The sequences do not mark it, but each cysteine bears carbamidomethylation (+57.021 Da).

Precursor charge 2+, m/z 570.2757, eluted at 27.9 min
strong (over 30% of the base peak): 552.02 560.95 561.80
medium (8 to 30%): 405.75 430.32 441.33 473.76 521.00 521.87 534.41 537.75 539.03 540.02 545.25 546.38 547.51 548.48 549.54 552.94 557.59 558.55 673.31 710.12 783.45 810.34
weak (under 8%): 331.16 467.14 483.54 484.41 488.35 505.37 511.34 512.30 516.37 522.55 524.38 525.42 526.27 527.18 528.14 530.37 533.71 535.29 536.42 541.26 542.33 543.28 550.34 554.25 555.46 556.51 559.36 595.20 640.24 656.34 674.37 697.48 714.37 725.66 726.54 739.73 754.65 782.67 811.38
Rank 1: (+27.99)-TEAHQDVVGR
Confidence: 0.75
Also possible: T(+27.99)EAHQDVVGR [0.15]
The doubt is over which residue is modified.
From protein: RNA cytidine acetyltransferase (NAT10, Q9H0A0) | Neutral mass: 1138.537 Da
Explained peaks (first sequence): precursor-H2O^2 560.95 | y6 673.31 | y7^2 405.75 | y8^2 441.33 | y5 545.25 | y4 430.32 | y7 810.34 | b6 710.12 | b4 467.14 | y6+i 674.37 | y3 331.16 | y7+i 811.38 | b5 595.20

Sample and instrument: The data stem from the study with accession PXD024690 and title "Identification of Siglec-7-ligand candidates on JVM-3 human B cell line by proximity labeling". The sample originates from Homo sapiens. Digestion of the proteins employed trypsin. Instrument used: LTQ Orbitrap Elite. Fragmentation used: CID. Expect fragment mass errors of up to 0.5 m/z.